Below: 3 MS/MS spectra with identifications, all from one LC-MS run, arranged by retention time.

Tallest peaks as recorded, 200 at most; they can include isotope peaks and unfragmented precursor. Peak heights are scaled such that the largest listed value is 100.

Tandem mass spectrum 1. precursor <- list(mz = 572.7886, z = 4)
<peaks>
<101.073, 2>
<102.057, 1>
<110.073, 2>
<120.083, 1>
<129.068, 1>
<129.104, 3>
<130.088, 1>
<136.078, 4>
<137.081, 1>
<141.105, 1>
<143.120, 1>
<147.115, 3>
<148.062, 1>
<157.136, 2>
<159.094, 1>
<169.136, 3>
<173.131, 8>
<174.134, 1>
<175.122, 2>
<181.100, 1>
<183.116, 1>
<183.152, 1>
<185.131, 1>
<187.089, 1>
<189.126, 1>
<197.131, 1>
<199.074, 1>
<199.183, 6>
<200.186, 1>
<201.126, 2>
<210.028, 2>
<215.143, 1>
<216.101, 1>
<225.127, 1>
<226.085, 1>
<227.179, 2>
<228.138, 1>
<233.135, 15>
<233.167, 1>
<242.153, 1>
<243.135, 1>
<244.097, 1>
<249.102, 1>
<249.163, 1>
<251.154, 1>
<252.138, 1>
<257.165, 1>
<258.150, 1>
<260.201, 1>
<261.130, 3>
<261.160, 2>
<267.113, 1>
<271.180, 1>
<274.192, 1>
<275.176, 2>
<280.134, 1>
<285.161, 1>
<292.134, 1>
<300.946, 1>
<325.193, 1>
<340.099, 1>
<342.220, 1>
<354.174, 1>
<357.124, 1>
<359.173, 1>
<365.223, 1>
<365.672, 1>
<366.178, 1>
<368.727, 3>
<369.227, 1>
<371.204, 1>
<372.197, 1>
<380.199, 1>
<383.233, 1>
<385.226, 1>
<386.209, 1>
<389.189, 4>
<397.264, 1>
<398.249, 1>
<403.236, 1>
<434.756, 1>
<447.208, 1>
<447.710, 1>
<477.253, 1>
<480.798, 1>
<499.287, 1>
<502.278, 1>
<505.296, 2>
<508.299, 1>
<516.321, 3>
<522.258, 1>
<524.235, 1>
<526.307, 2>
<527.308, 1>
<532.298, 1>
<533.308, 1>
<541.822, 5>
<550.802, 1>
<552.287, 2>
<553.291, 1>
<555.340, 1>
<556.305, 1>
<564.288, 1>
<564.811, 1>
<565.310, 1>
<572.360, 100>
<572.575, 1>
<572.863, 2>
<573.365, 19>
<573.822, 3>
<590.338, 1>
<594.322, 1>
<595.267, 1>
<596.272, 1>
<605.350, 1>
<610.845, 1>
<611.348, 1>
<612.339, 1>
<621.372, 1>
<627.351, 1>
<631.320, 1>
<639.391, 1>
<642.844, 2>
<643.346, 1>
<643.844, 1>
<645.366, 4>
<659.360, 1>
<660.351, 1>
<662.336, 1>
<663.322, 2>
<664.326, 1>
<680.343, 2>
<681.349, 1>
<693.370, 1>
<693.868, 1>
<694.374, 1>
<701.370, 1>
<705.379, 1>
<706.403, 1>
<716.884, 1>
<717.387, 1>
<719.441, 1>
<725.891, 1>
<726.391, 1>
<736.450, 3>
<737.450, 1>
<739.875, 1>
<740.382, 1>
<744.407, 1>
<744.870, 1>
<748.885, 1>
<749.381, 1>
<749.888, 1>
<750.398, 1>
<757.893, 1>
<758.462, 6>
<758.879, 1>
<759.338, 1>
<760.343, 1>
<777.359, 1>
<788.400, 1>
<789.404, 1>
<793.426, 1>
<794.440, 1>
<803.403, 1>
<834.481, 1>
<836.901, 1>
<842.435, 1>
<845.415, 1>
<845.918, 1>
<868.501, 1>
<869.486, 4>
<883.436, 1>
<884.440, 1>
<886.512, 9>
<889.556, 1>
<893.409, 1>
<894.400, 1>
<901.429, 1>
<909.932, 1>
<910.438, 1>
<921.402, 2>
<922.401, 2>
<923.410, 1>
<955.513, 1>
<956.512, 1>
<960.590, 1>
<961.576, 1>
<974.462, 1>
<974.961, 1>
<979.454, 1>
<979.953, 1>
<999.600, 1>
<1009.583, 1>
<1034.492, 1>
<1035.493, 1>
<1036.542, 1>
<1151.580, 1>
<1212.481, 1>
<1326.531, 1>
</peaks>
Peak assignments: 101.073 imm(Q); 102.057 imm(E); 110.073 imm(H); 129.104 y(1)-H2O; 130.088 y(1)-NH3; 147.115 y(1); 199.183 a(2); 200.186 a(2) M+1; 227.179 b(2); 260.201 y(2); 368.727 y(6)(2+); 369.227 y(6)(2+) M+1; 397.264 y(3); 508.299 y(4)-H2O; 526.307 y(4); 527.308 y(4) M+1; 639.391 y(5); 701.370 y(12)(2+); 736.450 y(6); 737.450 y(6) M+1; 759.338 b(6); 760.343 b(6) M+1; 836.901 y(14)-NH3(2+); 845.415 y(14)(2+); 845.918 y(14)(2+) M+1; 901.429 y(15)-NH3(2+); 909.932 y(15)(2+); 910.438 y(15)(2+) M+1; 974.462 y(16)(2+); 974.961 y(16)(2+) M+1; 1151.580 y(10)
Sequence: ILNEEC[Carbamidomethyl]QHLDEGNPIEHIK
Estimated probability: 0.90
Matched intensity: 12%

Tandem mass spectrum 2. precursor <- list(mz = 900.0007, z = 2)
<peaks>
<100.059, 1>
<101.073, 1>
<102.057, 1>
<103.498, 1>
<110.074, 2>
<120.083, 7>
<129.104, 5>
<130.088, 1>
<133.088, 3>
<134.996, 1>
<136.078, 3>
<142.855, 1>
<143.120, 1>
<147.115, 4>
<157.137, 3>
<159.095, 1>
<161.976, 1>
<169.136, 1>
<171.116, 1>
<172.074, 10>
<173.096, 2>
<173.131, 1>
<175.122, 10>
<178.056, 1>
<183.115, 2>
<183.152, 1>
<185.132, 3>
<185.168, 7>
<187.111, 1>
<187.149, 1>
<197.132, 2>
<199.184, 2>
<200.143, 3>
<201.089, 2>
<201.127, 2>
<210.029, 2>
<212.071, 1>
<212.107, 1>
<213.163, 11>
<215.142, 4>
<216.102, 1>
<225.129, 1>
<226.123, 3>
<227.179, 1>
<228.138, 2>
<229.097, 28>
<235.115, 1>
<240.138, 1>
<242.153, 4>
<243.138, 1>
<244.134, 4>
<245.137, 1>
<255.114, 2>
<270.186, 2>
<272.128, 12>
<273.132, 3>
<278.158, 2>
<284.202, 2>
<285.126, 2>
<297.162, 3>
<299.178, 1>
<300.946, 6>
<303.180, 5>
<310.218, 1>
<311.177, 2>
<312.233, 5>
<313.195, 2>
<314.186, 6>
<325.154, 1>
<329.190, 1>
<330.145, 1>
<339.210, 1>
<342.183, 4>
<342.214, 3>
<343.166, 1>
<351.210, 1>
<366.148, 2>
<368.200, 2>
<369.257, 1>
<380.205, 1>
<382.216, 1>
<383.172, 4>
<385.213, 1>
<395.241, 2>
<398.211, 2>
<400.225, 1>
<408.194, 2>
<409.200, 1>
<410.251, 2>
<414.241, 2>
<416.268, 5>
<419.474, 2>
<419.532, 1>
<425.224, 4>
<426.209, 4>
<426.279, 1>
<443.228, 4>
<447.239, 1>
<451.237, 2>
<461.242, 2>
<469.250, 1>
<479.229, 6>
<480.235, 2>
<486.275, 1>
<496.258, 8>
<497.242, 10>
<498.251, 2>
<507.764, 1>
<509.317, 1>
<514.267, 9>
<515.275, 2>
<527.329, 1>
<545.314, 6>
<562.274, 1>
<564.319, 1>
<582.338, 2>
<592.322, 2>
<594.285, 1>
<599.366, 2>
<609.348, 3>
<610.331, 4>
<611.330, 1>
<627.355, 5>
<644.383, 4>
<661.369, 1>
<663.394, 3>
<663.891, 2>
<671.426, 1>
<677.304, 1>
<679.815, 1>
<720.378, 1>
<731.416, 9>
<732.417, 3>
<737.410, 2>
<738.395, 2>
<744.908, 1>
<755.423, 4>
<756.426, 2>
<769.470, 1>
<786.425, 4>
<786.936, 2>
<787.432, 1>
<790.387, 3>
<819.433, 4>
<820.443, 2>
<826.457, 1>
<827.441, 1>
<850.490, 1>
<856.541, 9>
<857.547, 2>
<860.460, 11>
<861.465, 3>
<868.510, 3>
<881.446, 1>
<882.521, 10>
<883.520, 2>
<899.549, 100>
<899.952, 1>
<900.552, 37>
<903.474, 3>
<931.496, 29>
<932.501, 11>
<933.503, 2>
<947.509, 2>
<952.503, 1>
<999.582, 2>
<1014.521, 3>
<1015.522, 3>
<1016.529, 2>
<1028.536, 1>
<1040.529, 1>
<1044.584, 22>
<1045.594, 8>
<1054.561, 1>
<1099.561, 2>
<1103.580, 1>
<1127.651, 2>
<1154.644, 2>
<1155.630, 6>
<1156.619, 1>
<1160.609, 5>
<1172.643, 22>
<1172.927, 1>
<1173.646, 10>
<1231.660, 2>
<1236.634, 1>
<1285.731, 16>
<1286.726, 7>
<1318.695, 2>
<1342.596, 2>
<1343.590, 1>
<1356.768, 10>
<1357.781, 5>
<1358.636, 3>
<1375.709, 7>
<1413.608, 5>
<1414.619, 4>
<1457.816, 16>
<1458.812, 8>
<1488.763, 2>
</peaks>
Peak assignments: 101.073 imm(Q); 102.057 imm(E); 143.120 internal-GI-CO; 157.137 internal-AL-CO; 171.116 internal-GI; 172.074 b(2); 173.096 internal-TA; 175.122 y(1); 185.132 internal-AL; 187.111 internal-SV; 187.149 internal-IT-CO; 197.132 internal-IT-H2O; 201.089 internal-AE; 212.071 b(3)-NH3; 215.142 internal-IT; 225.129 internal-EI-H2O; 228.138 internal-GGI; 229.097 b(3); 242.153 internal-LQ; 243.138 internal-EI; 303.180 y(2); 314.186 a(4); 325.154 b(4)-NH3; 342.183 b(4); 414.241 internal-TALQ; 416.268 y(3); 425.224 b(5)-H2O; 426.209 b(5)-NH3; 426.279 internal-ALQI; 443.228 b(5); 486.275 a(6); 496.258 b(6)-H2O; 497.242 b(6)-NH3; 514.267 b(6); 515.275 b(6) M+1; 545.314 y(4); 609.348 b(7)-H2O; 610.331 b(7)-NH3; 611.330 b(7)-NH3 M+1; 627.355 b(7); 644.383 y(5); 731.416 y(6); 732.417 y(6) M+1; 737.410 b(8)-H2O; 738.395 b(8)-NH3; 755.423 b(8); 756.426 b(8) M+1; 850.490 b(9)-H2O; 860.460 y(7); 861.465 y(7) M+1; 931.496 y(8); 932.501 y(8) M+1; 933.503 y(8) M+2; 1044.584 y(9); 1045.594 y(9) M+1; 1154.644 y(10)-H2O; 1172.643 y(10); 1173.646 y(10) M+1; 1285.731 y(11); 1286.726 y(11) M+1; 1356.768 y(12); 1357.781 y(12) M+1; 1457.816 y(13); 1458.812 y(13) M+1
Sequence: NGGITALQIAESVEIQR
Estimated probability: 0.99
Matched intensity: 45%
From protein: Putative transcriptional regulator (NifA/NtrC family), LevR (BTBSAS_40058, A0A1D2KTN0)
Protein positions: 26-42
Protein's organism: Brochothrix thermosphacta

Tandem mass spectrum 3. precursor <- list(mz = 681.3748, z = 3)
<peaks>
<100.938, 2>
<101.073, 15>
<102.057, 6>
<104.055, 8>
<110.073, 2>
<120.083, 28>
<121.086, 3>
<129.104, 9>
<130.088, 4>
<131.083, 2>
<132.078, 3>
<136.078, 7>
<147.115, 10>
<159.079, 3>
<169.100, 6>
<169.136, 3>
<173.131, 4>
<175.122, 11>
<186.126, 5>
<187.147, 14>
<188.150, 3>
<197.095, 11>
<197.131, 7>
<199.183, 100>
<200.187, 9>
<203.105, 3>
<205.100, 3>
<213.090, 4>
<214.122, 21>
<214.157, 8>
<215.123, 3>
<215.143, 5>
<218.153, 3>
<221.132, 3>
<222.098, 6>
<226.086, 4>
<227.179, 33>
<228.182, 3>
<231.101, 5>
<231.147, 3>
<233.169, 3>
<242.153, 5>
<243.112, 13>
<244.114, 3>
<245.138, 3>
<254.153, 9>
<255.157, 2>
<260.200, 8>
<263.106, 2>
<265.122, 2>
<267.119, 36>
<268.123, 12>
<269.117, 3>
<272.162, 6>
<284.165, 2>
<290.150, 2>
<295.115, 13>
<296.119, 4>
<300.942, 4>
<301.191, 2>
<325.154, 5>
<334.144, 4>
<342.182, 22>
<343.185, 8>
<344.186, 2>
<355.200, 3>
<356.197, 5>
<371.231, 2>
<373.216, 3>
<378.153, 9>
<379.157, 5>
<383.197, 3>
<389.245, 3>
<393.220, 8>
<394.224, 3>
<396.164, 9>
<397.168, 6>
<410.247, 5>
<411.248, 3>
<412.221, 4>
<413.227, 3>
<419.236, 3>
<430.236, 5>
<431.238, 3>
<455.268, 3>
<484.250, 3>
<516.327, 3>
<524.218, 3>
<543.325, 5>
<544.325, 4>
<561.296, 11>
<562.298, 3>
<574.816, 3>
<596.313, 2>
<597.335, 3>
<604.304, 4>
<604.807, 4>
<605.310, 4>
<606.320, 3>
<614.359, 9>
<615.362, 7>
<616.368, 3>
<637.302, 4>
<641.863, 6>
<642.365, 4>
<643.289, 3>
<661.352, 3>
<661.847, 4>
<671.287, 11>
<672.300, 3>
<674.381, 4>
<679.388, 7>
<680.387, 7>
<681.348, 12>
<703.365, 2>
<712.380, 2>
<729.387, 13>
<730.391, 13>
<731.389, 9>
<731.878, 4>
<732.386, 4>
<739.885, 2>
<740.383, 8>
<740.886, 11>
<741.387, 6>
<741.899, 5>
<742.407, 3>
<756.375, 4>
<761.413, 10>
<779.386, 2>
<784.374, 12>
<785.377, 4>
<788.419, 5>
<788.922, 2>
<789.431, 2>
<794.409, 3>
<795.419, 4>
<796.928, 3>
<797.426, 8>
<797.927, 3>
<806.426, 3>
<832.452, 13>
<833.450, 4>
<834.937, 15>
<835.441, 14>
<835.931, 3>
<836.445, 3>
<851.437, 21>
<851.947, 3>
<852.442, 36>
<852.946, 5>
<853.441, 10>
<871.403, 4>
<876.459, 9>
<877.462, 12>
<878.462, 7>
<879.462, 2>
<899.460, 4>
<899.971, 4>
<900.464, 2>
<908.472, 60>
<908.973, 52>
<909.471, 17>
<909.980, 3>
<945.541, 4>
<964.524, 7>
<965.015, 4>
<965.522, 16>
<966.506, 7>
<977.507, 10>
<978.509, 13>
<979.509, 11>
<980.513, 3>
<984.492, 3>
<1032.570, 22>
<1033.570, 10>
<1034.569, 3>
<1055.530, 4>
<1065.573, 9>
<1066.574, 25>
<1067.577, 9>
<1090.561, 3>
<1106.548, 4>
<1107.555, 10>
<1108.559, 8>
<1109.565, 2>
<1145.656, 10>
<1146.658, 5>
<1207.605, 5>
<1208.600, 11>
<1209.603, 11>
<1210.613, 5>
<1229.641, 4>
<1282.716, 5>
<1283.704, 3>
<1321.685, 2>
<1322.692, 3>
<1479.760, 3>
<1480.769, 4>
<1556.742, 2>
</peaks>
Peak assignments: 102.057 imm(E); 110.073 imm(H); 120.083 imm(F); 121.086 imm(F) M+1; 129.104 y(1)-H2O; 130.088 y(1)-NH3; 147.115 y(1); 199.183 a(2); 200.187 a(2) M+1; 227.179 b(2); 228.182 b(2) M+1; 254.153 internal-SIA-H2O; 255.157 internal-SIA-H2O M+1; 260.200 y(2); 272.162 internal-SIA; 334.144 internal-FGE; 371.231 y(3)-H2O; 389.245 y(3); 561.296 y(5); 562.298 y(5) M+1; 641.863 y(12)(2+); 642.365 y(12)(2+) M+1; 674.381 y(6); 741.899 y(14)(2+); 742.407 y(14)(2+) M+1; 761.413 y(7); 797.426 y(15)-H2O(2+); 797.927 y(15)-H2O(2+) M+1; 806.426 y(15)(2+); 832.452 y(8); 833.450 y(8) M+1; 834.937 y(16)(2+); 835.441 y(16)(2+) M+1; 899.460 y(17)-H2O(2+); 908.472 y(17)(2+); 908.973 y(17)(2+) M+1; 909.471 y(17)(2+) M+2; 909.980 y(17)(2+) M+3; 945.541 y(9); 1032.570 y(10); 1033.570 y(10) M+1; 1034.569 y(10) M+2; 1145.656 y(11); 1146.658 y(11) M+1; 1282.716 y(12)
Sequence: LIFGEAEHISIASLGDEIK
Estimated probability: 0.99
Matched intensity: 36%
From protein: Aminotransferase (aspB, A0A1D2K806)
Protein positions: 210-228
Protein's organism: Brochothrix thermosphacta

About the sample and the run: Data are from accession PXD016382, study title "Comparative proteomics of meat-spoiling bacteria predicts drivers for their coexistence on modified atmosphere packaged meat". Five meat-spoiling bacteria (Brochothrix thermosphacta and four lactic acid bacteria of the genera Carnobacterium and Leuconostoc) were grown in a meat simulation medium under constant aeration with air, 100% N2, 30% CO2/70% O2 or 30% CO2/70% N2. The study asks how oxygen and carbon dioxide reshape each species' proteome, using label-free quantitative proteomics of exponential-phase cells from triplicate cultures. Experimental condition: material: bacterial cells; medium: meat simulation medium; time: exponential growth phase. The digest was prepared with trypsin. Tandem mass spectra were obtained on Q Exactive HF-X by means of HCD fragmentation.